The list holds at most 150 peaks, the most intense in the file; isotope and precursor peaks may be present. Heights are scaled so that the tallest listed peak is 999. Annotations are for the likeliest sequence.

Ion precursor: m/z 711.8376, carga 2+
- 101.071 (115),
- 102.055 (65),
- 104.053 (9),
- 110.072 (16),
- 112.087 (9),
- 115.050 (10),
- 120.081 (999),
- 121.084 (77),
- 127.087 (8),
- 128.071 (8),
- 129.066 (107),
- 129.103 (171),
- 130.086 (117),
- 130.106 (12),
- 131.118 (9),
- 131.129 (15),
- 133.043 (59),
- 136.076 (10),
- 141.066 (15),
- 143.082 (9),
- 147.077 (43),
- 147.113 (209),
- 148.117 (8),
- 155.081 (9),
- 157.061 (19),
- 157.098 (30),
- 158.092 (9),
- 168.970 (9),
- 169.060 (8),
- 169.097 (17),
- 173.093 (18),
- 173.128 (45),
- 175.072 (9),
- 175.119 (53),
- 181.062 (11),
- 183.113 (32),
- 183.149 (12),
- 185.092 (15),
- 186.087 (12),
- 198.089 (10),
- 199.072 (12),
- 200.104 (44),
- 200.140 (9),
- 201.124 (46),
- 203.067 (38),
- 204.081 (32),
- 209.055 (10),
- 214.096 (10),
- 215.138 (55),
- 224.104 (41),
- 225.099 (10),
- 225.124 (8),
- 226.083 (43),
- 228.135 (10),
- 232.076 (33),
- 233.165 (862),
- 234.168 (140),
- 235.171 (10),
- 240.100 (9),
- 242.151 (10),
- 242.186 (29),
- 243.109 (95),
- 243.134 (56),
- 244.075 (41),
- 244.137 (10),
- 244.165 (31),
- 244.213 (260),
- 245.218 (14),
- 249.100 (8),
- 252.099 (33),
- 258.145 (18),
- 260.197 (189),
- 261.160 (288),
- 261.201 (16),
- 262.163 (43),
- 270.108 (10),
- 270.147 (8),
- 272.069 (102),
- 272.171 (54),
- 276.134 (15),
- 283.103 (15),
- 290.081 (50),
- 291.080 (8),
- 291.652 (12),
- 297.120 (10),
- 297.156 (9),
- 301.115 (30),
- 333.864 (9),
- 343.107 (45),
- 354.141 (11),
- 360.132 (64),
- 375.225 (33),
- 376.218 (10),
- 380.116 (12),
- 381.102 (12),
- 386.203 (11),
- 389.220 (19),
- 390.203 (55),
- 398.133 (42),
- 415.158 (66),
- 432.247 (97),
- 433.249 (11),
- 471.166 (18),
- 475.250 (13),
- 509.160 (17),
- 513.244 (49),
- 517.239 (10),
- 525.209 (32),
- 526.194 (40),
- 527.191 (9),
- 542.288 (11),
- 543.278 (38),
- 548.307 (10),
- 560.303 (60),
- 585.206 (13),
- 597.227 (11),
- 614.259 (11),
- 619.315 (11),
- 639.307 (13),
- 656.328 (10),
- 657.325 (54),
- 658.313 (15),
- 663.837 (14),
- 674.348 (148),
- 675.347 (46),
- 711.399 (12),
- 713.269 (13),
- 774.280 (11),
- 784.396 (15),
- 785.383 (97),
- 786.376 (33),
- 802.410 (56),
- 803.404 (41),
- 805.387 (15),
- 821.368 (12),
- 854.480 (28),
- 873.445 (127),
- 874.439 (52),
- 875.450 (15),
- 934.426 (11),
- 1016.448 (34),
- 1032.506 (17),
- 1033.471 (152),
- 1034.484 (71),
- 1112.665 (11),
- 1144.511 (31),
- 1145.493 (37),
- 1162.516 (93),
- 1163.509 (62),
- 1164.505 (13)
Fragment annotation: 147.11 (y1 +K), 260.20 (y2 +I), 375.23 (y3 +D), 432.25 (y4 +G), 560.30 (y5 +Q), 674.35 (y6 +N), 802.41 (y7 +Q), 873.45 (y8 +A), 1033.47 (y9 +C[Carbamidomethyl]), 517.24 (y9++), 1162.52 (y10 +E), 261.16 (b2 +FL), 390.20 (b3 +E), 129.10 (y1-H2O), 130.09 (y1-NH3), 242.19 (y2-H2O), 542.29 (y5-H2O), 543.28 (y5-NH3), 656.33 (y6-H2O), 657.33 (y6-NH3), 784.40 (y7-H2O), 785.38 (y7-NH3), 1016.45 (y9-NH3), 1144.51 (y10-H2O), 1145.49 (y10-NH3), 233.17 (a2), 158.09 (QG-CO internal), 186.09 (QG internal), 200.10 (AQ internal), 204.08 (C[Carbamidomethyl]A-CO internal), 215.14 (LE-CO internal), 225.12 (LE-H2O internal), 232.08 (C[Carbamidomethyl]A internal), 243.11 (QN internal), 243.13 (LE internal), 272.07 (EC[Carbamidomethyl]-H2O internal), 290.08 (EC[Carbamidomethyl] internal), 301.12 (QGD internal), 360.13 (C[Carbamidomethyl]AQ internal), 415.16 (NQGD internal), 101.07 (Q immonium), 102.06 (E immonium), 120.08 (F immonium), 133.04 (C(cam) immonium), 121.08 (F immonium isotope), 130.11 (y1-H2O isotope), 148.12 (y1 isotope), 234.17 (a2 isotope), 235.17 (a2 2nd isotope), 244.14 (LE internal isotope), 261.20 (y2 isotope), 262.16 (b2 isotope), 433.25 (y4 isotope), 675.35 (y6 isotope)
Leading candidate: FLEC[Carbamidomethyl]AQNQGDIK (prob. 0.99)
Mods: carbamidomethylation on C4
Chemical formula: C60H95N17O21S
Calculated monoisotopic mass: 1421.6609 Da
Mass error: -0.2 ppm
Intensity explained: 70%
Bonds covered: 10 of 11
Measured neutral mass: 1421.661 Da
Order not fixed by the main ion series: F1-L2

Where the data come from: The sample was obtained from Homo sapiens. Sample details: material: primary macrophages; treatment: uninfected; time: 6 h; extract: phosphopeptide enrichment (iron affinity); method: Q Exactive positive DDA top10 HCD, 110 min gradient. Which fragmentation method? HCD.